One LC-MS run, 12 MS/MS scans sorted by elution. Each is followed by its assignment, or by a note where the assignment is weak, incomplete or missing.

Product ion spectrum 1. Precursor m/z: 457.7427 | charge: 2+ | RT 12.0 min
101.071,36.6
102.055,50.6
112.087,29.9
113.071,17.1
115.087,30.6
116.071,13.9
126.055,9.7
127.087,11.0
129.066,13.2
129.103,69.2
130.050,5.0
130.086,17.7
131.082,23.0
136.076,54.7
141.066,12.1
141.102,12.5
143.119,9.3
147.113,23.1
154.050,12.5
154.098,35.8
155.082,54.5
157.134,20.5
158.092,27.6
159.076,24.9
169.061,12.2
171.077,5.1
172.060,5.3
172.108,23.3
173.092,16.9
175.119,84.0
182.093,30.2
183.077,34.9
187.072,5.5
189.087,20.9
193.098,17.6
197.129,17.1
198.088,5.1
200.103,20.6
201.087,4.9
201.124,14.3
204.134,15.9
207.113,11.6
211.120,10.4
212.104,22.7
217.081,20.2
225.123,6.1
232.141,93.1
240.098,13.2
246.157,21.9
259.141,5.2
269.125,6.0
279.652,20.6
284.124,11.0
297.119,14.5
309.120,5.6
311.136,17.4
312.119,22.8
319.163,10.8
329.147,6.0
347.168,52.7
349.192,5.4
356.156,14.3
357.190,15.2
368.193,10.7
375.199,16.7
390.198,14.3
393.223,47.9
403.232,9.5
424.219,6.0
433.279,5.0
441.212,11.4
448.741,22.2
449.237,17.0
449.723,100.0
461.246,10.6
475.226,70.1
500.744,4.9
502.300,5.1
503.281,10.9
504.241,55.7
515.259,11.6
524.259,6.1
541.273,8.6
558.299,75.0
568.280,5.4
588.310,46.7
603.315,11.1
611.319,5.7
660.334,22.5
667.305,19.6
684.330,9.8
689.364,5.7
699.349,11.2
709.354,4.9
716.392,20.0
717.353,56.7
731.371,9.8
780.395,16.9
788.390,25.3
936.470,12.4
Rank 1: EARPNATR - 99%
Modifications: none
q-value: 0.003
Observed mass: 913.471 Da
Peptide ends: one end was not made by the enzyme
Stretches of unproven order: A6-T7
What each peak is: a1 at 102.06; immonium R-17 at 112.09; y1-17 at 158.09; a2 at 173.09; y1 at 175.12; b2-18 at 183.08; b2 at 201.09; y2-17 at 259.14; y5^2+ at 279.65; y6-17^2+ at 349.19; b3 at 357.19; y7^2+ at 393.22; parent-18^2+ at 448.74; y4 at 461.25; y5-17 at 541.27; y5 at 558.30; b5 at 568.28

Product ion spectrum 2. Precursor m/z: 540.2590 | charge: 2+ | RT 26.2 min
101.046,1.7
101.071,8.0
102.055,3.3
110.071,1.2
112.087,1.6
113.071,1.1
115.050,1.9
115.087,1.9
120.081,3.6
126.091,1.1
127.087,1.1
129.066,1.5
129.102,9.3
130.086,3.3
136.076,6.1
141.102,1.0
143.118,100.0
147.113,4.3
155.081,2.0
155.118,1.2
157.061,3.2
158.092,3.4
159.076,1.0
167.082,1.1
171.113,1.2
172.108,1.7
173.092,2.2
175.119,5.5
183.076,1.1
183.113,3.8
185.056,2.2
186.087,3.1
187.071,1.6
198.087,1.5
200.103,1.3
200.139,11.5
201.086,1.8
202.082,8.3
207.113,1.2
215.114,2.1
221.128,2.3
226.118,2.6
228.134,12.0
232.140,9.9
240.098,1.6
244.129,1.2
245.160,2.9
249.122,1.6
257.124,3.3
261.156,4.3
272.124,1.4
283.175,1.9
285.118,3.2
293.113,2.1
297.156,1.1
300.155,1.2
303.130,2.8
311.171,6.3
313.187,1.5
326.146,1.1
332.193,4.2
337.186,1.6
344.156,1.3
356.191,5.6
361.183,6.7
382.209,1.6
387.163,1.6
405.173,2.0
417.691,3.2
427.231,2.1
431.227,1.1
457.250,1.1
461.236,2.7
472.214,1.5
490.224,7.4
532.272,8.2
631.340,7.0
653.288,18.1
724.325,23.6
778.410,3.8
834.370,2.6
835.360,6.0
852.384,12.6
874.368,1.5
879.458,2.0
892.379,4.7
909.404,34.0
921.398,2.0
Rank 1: (cam)-LGQAYEEGR - 85%
Modifications: carbamidomethylation on the N-terminus
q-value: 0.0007
Protein: Uncharacterized protein (D9Q98_008985, A0A9D4TGZ0)
Protein's organism: Chlorella vulgaris
Observed mass: 1078.503 Da
Stretches of unproven order: none
What each peak is: immonium Q at 101.07; immonium E at 102.06; immonium R-17 at 112.09; immonium Y at 136.08; a1 at 143.12; y1-17 at 158.09; int EG-28 at 159.08; b1 at 171.11; int QA-28 at 172.11; y1 at 175.12; int GQ at 186.09; int EG at 187.07; int QA at 200.10; a2 at 200.14; y2-17 at 215.11; b2 at 228.13; y2 at 232.14; int GQA at 257.12; int YE at 293.11; y3-17 at 344.16; b3 at 356.19; y3 at 361.18; y7-18^2+ at 417.69; b4 at 427.23; y4-18 at 472.21; y4 at 490.22; y5 at 653.29; y6 at 724.33; y7-18 at 834.37; y7-17 at 835.36; y7 at 852.38; y8-17 at 892.38; y8 at 909.40

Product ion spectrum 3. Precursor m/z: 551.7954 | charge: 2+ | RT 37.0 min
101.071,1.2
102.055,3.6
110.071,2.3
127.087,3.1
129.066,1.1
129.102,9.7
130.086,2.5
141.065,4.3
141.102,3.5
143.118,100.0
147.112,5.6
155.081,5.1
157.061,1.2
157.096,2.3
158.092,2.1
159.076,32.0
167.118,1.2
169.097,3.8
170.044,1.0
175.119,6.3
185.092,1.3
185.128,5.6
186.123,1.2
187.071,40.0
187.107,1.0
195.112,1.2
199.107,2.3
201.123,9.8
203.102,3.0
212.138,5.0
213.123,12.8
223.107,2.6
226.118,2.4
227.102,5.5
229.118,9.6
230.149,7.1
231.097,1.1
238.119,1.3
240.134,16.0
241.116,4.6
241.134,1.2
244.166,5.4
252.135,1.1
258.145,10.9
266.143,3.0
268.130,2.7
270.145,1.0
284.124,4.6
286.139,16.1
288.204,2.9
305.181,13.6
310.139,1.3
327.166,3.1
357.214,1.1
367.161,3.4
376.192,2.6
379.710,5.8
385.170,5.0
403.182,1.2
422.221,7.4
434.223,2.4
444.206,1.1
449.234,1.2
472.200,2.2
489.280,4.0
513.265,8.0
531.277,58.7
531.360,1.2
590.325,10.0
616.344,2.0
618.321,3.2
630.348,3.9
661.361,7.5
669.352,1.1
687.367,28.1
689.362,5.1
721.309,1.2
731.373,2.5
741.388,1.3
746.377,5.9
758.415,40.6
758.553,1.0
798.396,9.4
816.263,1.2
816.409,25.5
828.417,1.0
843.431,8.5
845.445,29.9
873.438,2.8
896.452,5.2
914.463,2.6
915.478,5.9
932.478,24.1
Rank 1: TGVPGAGSGELR as its M+2 isotope - 90%
Modifications: none
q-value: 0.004
Protein: Uncharacterized protein (D9Q98_008552, A0A9D4TID8)
Protein's organism: Chlorella vulgaris
Observed mass: 1101.576 Da (M+2 peak)
Stretches of unproven order: T1-G2, G7-E10
What each peak is: immonium E at 102.06; b2-18 at 141.07; y1-17 at 158.09; b2 at 159.08; y1 at 175.12; a3 at 230.15; b3-18 at 240.13; b3 at 258.15; y2 at 288.20; y9^2+ at 422.22; y6 at 618.32; y7 at 689.36; y8 at 746.38; y9 at 843.43

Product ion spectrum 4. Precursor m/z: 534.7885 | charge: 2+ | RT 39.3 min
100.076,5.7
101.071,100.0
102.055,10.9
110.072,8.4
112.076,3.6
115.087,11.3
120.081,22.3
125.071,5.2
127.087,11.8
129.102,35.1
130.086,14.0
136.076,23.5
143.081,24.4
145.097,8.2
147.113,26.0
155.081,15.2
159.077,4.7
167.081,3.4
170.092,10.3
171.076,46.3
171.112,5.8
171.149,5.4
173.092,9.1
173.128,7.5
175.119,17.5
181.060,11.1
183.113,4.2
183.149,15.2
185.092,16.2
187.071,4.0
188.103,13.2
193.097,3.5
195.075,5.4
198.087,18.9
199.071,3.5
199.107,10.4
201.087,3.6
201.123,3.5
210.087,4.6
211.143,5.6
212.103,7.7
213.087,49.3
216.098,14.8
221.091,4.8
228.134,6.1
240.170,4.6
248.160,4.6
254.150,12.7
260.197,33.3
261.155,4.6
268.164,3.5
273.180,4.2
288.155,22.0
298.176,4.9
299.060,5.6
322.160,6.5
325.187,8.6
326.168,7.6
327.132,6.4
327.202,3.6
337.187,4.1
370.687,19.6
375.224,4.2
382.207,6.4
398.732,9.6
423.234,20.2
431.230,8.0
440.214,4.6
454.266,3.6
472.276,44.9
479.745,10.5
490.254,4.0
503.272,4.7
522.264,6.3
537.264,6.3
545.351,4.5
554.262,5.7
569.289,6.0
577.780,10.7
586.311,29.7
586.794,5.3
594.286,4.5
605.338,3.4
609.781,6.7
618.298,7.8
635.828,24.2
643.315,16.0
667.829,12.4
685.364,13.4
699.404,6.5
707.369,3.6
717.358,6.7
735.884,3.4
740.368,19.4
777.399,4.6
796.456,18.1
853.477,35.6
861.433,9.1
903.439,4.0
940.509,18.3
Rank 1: (cam)-ASGPINPDIK - 80%
Observed mass: 1067.562 Da
What each peak is: a1 at 101.07; y1-18 at 129.10; y1-17 at 130.09; y1 at 147.11; a2 at 188.10; b2-18 at 198.09; b2 at 216.10; y2 at 260.20; int GPI at 268.16; int PIN at 325.19; int PDI at 326.17; int NPD at 327.13; y3 at 375.22; int GPIN at 382.21; y7^2+ at 398.73; int INPD at 440.21; y4-18 at 454.27; y4 at 472.28; int PINPD at 537.26; y5-17 at 569.29; y6 at 699.40; y7 at 796.46; y8 at 853.48; y9 at 940.51

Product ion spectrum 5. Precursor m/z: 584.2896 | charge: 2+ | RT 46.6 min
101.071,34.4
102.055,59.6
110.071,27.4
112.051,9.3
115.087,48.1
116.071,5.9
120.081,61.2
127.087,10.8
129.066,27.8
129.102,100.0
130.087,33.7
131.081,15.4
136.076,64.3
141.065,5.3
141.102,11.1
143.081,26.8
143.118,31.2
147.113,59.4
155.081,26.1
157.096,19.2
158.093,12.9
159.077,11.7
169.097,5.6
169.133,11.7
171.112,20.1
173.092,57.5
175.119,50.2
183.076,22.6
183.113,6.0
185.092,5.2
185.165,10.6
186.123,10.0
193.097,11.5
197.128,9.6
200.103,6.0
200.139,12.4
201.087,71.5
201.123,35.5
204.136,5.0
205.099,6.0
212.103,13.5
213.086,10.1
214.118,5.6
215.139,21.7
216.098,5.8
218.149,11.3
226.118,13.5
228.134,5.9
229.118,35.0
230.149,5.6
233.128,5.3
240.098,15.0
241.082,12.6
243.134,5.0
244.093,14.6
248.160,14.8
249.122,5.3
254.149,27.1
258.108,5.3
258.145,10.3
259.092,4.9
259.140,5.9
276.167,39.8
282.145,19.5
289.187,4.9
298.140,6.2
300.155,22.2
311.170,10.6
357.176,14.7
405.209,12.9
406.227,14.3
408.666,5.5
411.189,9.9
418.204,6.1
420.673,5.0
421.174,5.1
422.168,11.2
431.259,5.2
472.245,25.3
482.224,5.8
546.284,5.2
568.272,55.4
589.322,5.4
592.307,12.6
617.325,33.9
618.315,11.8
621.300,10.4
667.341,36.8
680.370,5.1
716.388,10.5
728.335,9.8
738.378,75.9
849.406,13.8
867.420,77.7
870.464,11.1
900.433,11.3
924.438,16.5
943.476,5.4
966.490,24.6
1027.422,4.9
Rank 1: EAVEAVYETR as its M+1 isotope - 99%
Modifications: none
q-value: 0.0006
Protein: PITH domain-containing protein (D9Q98_000384, A0A9D4TYB2)
Protein's organism: Chlorella vulgaris
Observed mass: 1166.565 Da (M+1 peak)
Stretches of unproven order: E1-A2
What each peak is: a1 at 102.06; immonium Y at 136.08; y1-17 at 158.09; a2 at 173.09; y1 at 175.12; b2-18 at 183.08; b2 at 201.09; y2-17 at 259.14; y2 at 276.17; b3-18 at 282.15; b3 at 300.16; y3 at 405.21; b4-18 at 411.19; b5-18 at 482.22; y4 at 568.27; y5 at 667.34; y6 at 738.38; y7-18 at 849.41; y7 at 867.42; y8 at 966.49

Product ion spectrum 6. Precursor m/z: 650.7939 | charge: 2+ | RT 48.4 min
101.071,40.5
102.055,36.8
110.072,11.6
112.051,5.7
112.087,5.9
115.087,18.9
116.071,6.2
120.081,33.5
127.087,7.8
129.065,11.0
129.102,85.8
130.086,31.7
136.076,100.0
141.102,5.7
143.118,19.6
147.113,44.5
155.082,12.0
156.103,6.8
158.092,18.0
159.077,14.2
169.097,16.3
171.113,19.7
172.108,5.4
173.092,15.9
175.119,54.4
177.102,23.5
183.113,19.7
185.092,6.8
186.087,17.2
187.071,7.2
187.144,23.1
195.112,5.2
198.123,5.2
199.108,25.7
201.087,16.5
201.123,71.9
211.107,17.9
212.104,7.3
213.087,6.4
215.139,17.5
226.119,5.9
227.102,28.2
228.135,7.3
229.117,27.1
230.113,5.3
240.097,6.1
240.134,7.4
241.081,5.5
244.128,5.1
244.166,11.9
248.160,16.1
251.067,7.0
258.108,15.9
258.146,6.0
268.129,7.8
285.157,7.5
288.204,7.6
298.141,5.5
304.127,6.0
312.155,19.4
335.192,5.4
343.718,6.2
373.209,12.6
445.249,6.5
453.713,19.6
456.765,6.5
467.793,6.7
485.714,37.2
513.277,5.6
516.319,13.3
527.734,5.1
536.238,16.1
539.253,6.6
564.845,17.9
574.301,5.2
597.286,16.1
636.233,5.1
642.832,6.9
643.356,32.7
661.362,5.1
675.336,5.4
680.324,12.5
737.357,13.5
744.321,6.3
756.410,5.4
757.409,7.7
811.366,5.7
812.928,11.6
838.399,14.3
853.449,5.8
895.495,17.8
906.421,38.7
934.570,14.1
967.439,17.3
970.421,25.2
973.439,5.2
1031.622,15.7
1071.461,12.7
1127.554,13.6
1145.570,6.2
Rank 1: EVTPEM(ox)FDSTK as its M+1 isotope - 99%
Modifications: oxidation on M6
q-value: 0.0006
Protein: MSP domain-containing protein (D9Q98_007044, A0A9D4TJB4)
Protein's organism: Chlorella vulgaris
Observed mass: 1299.573 Da (M+1 peak)
Stretches of unproven order: E1-V2, P4-E5, F7-D8
What each peak is: a1 at 102.06; immonium F at 120.08; y1-18 at 129.10; y1-17 at 130.09; y1 at 147.11; a2 at 201.12; b2-18 at 211.11; b2 at 229.12; y2 at 248.16; b3-18 at 312.16; y3 at 335.19; y8-64^2+ at 453.71; y8^2+ at 485.71; y9^2+ at 536.24; y5 at 597.29; int PEM(ox)FD at 636.23; y6-64 at 680.32; y6 at 744.32; y8-64 at 906.42; y8 at 970.42; y9 at 1071.46

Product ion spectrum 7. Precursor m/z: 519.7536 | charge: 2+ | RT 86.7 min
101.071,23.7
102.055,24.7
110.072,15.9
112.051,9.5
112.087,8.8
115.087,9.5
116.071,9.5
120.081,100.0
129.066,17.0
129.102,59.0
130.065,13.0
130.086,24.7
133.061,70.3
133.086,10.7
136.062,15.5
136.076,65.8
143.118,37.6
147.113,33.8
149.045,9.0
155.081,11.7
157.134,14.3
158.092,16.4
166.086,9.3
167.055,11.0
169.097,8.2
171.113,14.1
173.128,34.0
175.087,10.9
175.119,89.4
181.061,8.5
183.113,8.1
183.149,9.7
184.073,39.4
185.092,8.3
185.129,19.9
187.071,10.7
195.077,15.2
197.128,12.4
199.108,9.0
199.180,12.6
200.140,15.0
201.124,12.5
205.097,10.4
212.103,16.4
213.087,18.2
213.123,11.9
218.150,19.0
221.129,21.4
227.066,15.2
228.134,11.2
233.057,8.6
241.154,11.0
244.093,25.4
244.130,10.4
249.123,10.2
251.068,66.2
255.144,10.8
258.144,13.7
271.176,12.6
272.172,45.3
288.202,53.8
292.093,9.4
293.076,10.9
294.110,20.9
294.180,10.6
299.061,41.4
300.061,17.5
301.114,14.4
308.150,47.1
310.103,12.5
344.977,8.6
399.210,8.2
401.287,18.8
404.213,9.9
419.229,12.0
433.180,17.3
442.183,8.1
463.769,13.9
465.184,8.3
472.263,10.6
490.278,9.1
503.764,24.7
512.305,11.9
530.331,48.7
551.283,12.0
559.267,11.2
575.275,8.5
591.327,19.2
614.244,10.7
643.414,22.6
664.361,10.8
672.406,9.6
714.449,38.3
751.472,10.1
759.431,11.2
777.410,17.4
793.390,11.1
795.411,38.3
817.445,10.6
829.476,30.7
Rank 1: DQGFTW(ox)IR - 90%
Modifications: oxidation on W6
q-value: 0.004
Protein: Uncharacterized protein (D9Q98_000265, A0A9D4TXW2)
Protein's organism: Chlorella vulgaris
Observed mass: 1037.493 Da
Stretches of unproven order: D1-Q2
What each peak is: immonium Q at 101.07; immonium R-17 at 112.09; immonium F at 120.08; y1-17 at 158.09; y1 at 175.12; b2-17 at 227.07; b2 at 244.09; y2-17 at 271.18; y2 at 288.20; b3 at 301.11; y3-18 at 472.26; y3 at 490.28; y4 at 591.33; y6-18 at 777.41; y6 at 795.41

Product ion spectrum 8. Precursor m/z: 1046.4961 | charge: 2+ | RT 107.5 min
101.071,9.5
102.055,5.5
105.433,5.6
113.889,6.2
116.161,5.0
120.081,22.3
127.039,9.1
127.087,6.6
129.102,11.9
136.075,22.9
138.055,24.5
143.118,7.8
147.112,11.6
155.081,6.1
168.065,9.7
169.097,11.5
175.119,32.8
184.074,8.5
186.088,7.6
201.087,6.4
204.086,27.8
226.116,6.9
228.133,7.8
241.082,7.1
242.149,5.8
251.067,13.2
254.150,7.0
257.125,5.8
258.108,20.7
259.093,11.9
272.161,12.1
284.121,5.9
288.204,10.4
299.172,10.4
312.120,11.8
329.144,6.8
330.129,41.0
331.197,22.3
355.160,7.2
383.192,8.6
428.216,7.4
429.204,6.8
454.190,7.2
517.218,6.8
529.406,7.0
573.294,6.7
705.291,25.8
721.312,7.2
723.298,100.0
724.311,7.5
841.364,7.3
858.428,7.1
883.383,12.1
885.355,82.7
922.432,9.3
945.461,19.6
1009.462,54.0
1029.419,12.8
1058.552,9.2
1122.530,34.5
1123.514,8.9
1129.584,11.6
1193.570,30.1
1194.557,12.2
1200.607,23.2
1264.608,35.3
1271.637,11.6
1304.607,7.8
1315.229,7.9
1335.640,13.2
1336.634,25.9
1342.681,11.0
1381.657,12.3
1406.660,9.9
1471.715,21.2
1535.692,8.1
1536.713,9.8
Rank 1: EEAVQEAAAALSSEM(ox)AAELR - 99%
Modifications: oxidation on M15
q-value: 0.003
Protein: Transmembrane protein (D9Q98_008204, A0A9D4TGB2)
Protein's organism: Chlorella vulgaris
Observed mass: 2090.978 Da
Peptide ends: one end was not made by the enzyme
Stretches of unproven order: Q5-A7, S13-E18
What each peak is: immonium Q at 101.07; a1 at 102.06; y1 at 175.12; b2-18 at 241.08; int ALS-18 at 254.15; b2 at 259.09; int ALS at 272.16; y2 at 288.20; int AVQ at 299.17; b3-18 at 312.12; int QEA at 329.14; b3 at 330.13; int EAVQ at 428.22; b4 at 429.20; y8-64 at 858.43; y8 at 922.43; y9-64 at 945.46; y9 at 1009.46; y10-64 at 1058.55; y10 at 1122.53; y11-64 at 1129.58; y11 at 1193.57; y12 at 1264.61; y13 at 1335.64

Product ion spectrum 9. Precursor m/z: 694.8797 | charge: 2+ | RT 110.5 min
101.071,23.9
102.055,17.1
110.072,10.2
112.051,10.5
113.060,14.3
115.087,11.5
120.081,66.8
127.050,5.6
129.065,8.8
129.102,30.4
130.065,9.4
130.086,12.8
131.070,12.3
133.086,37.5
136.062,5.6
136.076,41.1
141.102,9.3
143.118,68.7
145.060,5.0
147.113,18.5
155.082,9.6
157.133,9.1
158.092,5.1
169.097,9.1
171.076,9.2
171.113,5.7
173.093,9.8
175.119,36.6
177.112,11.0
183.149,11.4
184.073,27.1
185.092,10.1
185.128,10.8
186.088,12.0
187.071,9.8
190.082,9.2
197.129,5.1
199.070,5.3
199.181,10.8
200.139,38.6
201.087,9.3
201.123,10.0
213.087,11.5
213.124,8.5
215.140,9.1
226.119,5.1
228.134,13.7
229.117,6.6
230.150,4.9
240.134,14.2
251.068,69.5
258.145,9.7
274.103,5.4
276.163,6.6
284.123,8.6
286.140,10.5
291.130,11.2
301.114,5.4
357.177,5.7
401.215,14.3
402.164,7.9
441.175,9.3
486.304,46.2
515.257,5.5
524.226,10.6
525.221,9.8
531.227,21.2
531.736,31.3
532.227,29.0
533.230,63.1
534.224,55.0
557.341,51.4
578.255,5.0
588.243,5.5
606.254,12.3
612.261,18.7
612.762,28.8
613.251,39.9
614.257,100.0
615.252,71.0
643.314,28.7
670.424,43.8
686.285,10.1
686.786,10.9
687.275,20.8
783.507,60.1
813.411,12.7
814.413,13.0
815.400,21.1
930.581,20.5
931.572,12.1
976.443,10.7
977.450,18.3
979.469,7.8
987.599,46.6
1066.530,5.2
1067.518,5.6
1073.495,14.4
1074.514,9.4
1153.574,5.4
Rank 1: TN(deam)GQGFLLAPLTR - 98%
Modifications: deamidation on N2
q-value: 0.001
Protein: Uncharacterized protein (D9Q98_002326, A0A9D4Z0U2)
Protein's organism: Chlorella vulgaris
Observed mass: 1387.745 Da
Stretches of unproven order: T1-G3, P10-L11
What each peak is: immonium Q at 101.07; immonium F at 120.08; y1-17 at 158.09; y1 at 175.12; b2-18 at 199.07; b3 at 274.10; y2 at 276.16; int N(deam)GQ at 301.11; b4 at 402.16; b5-18 at 441.18; y4 at 486.30; y5 at 557.34; a6 at 578.26; b6-18 at 588.24; b6 at 606.25; y6 at 670.42; y7 at 783.51; b8-18 at 814.41; b8-17 at 815.40; y8 at 930.58; y9 at 987.60

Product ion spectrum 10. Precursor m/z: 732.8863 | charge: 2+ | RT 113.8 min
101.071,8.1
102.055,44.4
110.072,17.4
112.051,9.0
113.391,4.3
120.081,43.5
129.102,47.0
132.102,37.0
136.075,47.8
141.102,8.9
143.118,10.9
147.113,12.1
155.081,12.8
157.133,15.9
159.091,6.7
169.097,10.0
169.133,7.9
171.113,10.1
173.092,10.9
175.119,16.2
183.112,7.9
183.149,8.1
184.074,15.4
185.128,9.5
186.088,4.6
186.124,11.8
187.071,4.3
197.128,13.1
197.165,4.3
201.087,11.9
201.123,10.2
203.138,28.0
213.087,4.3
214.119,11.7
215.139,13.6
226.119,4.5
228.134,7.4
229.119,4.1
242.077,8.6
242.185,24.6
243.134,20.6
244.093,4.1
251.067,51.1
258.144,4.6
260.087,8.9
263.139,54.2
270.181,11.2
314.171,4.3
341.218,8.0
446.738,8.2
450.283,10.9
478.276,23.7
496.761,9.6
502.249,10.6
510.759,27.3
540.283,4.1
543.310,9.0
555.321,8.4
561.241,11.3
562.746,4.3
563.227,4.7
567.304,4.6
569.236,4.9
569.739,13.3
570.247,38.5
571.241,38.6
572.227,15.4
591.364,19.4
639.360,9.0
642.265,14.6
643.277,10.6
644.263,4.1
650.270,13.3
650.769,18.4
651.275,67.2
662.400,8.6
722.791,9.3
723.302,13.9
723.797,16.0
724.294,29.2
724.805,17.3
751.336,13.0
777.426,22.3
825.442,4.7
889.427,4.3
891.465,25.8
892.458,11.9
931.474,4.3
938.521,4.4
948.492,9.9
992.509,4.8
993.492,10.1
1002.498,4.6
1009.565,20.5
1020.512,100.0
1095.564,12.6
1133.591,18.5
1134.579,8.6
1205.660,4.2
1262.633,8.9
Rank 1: (cam)-VIAHLADNELEAL - 60%
Observed mass: 1463.758 Da
What each peak is: immonium E at 102.06; immonium H at 110.07; a1 at 129.10; y1 at 132.10; y2-18 at 185.13; y2 at 203.14; a2 at 242.19; b2 at 270.18; y3-18 at 314.17; b3 at 341.22; a4 at 450.28; b4 at 478.28; b9-17^2+ at 502.25; b9^2+ at 510.76; b10^2+ at 567.30; b5 at 591.36; b6 at 662.40; b7 at 777.43; b8 at 891.47; a9 at 992.51; b9-18 at 1002.50; b9 at 1020.51; b10 at 1133.59; b11 at 1262.63

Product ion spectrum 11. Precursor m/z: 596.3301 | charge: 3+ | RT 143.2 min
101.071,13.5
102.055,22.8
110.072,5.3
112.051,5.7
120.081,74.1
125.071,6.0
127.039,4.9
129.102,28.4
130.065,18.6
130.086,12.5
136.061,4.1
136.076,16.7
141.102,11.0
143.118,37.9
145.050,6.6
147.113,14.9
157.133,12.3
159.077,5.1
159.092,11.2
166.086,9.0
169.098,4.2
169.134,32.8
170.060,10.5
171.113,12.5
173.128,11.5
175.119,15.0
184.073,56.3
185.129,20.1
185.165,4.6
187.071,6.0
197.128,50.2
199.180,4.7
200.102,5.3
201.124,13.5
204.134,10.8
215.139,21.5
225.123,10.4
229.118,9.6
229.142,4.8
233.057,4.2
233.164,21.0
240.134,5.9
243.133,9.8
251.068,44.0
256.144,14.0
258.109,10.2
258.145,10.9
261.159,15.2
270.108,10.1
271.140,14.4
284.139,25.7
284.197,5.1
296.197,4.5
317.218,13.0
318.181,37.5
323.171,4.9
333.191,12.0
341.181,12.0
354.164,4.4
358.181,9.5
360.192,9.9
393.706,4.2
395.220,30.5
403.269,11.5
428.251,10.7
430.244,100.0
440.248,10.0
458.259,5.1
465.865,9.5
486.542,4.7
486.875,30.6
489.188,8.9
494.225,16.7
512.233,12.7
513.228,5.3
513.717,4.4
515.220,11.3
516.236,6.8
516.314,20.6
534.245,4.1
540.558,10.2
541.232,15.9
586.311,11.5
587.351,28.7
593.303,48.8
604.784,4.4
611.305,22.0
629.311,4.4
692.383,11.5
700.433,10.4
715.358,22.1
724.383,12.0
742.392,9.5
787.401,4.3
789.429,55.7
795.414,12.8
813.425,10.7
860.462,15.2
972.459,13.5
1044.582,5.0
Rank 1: ELEGTVLALAPVYPWK as its M+1 isotope - 99%
Modifications: none
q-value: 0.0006
Protein: Uncharacterized protein (D9Q98_000929, A0A9D4TYY5)
Protein's organism: Chlorella vulgaris
Observed mass: 1785.968 Da (M+1 peak)
Stretches of unproven order: E1-L2, E3-V6
What each peak is: a1 at 102.06; y1-18 at 129.10; y1-17 at 130.09; immonium Y at 136.08; y1 at 147.11; immonium W at 159.09; a2 at 215.14; b2-18 at 225.12; int GTV-18 at 240.13; b2 at 243.13; int GTV at 258.15; int VLA at 284.20; y2 at 333.19; b3-18 at 354.16; int PVY at 360.19; y6^2+ at 395.22; y3 at 430.24; b5-18 at 512.23; y4 at 593.30; b6-18 at 611.31; b6 at 629.31; y5 at 692.38; b7-18 at 724.38; b7 at 742.39; y6 at 789.43; b8-18 at 795.41; b8 at 813.43; y7 at 860.46; y9 at 1044.58

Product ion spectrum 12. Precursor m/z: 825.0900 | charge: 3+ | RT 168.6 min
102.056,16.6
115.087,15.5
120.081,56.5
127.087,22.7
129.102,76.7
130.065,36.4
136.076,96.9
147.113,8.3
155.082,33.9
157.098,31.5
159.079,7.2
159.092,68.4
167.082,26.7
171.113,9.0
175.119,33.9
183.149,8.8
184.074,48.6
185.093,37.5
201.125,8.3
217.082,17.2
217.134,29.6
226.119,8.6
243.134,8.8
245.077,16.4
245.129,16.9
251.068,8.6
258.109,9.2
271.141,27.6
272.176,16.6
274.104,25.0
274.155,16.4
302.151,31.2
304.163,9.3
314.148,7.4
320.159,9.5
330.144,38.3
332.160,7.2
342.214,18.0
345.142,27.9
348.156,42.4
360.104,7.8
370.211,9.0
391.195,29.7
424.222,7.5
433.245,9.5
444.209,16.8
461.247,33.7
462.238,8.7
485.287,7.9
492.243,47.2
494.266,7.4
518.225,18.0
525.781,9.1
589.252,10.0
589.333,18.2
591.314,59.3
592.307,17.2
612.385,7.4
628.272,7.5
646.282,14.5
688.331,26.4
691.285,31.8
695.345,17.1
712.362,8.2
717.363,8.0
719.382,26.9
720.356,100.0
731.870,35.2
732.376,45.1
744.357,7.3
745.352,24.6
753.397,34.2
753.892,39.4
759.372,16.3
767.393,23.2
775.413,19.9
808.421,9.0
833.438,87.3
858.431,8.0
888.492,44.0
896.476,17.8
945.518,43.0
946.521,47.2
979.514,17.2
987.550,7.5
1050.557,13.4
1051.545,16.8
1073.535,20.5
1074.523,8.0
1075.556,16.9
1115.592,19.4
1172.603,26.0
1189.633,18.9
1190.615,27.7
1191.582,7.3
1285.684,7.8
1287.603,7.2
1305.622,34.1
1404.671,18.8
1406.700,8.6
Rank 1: VGNVAAEALATAVDDELLEVTSER as its M+1 isotope - 99%
Modifications: none
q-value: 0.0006
Protein: Uncharacterized protein (D9Q98_008361, A0A9D4TGK5)
Protein's organism: Chlorella vulgaris
Observed mass: 2472.248 Da (M+1 peak)
Stretches of unproven order: V1-G2, A5-A8, L9-A10, T11-A12
What each peak is: immonium E at 102.06; a2 at 129.10; b2 at 157.10; y1 at 175.12; b3 at 271.14; y2 at 304.16; a4 at 342.21; int DDE at 360.10; b4 at 370.21; y3 at 391.20; b5-17 at 424.22; y4 at 492.24; b6-18 at 494.27; y5 at 591.31; b8-17 at 695.35; b8 at 712.36; y6 at 720.36; b9-17 at 808.42; y7 at 833.44; b10 at 896.48; y8 at 946.52; b11-18 at 979.51; b12-18 at 1050.56; b12-17 at 1051.55; y9 at 1075.56; y11-18 at 1287.60; y11 at 1305.62; y12 at 1404.67

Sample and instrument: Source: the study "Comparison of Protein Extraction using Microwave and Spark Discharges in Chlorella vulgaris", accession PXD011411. Source species: Chlorella vulgaris. The study compares protein extraction from the green alga Chlorella vulgaris by classical microwave treatment and by a self-developed spark discharge (plasma), and looks at protein modifications to judge which method is gentler. Proteins were recovered from the supernatant and the pellet, processed either directly after treatment or after 2 h incubation on ice. The sample: material: whole cells; treatment: spark discharge; extract: pellet; time: directly processed. For digestion, trypsin was used. Instrument = Q Exactive; fragmentation = HCD.